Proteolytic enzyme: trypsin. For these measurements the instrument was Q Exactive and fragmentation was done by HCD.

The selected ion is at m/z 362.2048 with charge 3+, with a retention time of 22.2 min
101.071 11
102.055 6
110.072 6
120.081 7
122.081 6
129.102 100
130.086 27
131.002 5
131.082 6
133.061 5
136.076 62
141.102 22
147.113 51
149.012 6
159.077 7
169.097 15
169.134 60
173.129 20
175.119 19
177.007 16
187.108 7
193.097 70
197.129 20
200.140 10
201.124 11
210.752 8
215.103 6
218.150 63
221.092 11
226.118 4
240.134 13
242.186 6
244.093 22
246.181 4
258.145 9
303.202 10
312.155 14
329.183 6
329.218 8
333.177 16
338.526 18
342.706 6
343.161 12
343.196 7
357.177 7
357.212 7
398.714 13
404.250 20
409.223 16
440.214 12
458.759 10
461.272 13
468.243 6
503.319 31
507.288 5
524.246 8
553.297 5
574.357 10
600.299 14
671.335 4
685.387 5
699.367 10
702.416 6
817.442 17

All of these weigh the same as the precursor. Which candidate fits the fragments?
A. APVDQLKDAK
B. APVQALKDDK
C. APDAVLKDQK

Chosen: A (APVDQLKDAK).

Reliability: confident, 99%
Interpreted peaks: [(101.071, "immonium Q"), (129.102, "y1-H2O"), (130.086, "y1-NH3"), (141.102, "a2"), (147.113, "y1"), (169.097, "b2"), (200.140, "y2-H2O"), (201.124, "y2-NH3"), (218.150, "y2"), (312.155, "PVD internal"), (333.177, "y3"), (338.526, "y9+++"), (342.706, "y6-H2O++"), (343.161, "VDQ internal"), (343.196, "y6-NH3++"), (357.177, "DQL internal"), (357.212, "LKD internal"), (409.223, "y7++"), (440.214, "PVDQ internal"), (458.759, "y8++"), (461.272, "y4"), (507.288, "y9++"), (553.297, "PVDQL internal"), (574.357, "y5"), (685.387, "y6-NH3"), (702.416, "y6"), (817.442, "y7")]